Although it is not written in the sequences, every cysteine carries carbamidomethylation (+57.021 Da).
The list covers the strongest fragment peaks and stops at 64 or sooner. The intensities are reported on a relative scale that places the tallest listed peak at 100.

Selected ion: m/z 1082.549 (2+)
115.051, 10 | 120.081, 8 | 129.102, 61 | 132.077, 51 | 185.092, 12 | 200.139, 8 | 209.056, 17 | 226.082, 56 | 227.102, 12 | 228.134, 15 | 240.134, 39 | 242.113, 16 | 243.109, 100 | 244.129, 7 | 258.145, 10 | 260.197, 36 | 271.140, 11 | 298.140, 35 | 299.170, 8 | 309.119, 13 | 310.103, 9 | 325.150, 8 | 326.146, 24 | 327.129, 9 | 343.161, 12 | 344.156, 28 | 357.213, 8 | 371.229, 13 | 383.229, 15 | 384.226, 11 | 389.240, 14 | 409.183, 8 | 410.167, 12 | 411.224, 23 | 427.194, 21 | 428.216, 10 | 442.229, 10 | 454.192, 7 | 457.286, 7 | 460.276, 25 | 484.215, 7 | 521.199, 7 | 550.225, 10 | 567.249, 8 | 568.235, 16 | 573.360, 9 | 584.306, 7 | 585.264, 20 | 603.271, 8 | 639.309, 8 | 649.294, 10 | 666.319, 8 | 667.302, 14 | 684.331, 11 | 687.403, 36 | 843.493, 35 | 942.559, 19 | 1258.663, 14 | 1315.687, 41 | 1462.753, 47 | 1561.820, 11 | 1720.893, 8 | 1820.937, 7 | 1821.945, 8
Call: NQTTGTVFGGGSDVGVNLAEKL 0.99
Calculated mass: 2163.0808 Da
Share of listed intensity explained: 62%
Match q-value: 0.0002
Taxon: Synechococcus elongatus
Precursor neutral mass: 2163.083 Da
Residues whose order the peaks leave open: N1-Q2, T4-T6, G10-D13, G15-V16, K21-L22
Matched peaks: 115.051 = internal GG | 120.081 = imm. F | 200.139 = internal NL-28 | 226.082 = b2-17 | 228.134 = internal NL | 240.134 = internal EK-18 | 243.109 = b2 | 258.145 = internal EK | 260.197 = y2 | 271.140 = internal GVN | 299.170 = internal NLA | 326.146 = b3-18 | 327.129 = b3-17 | 344.156 = b3 | 371.229 = y3-18 | 384.226 = internal GVNL | 389.240 = y3 | 427.194 = b4-18 | 428.216 = internal NLAE | 460.276 = y4 | 484.215 = b5-18 | 573.360 = y5 | 585.264 = b6-18 | 603.271 = b6 | 684.331 = b7-18 | 687.403 = y6 | 843.493 = y8 | 942.559 = y9 | 1258.663 = y13 | 1315.687 = y14 | 1462.753 = y15 | 1561.820 = y16 | 1820.937 = y19 | 1821.945 = y19 M+1

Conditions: The sample comes from Synechococcus elongatus PCC 7942 = FACHB-805. Conditions of this sample: strain: PCC 7942; material: isolated thylakoid membranes; genotype: wild type; medium: BG11; treatment: growth light (40 µmol photons m-2 s-1); time: 14 days. Peptides were produced with trypsin as the protease. Which instrument? Q Exactive.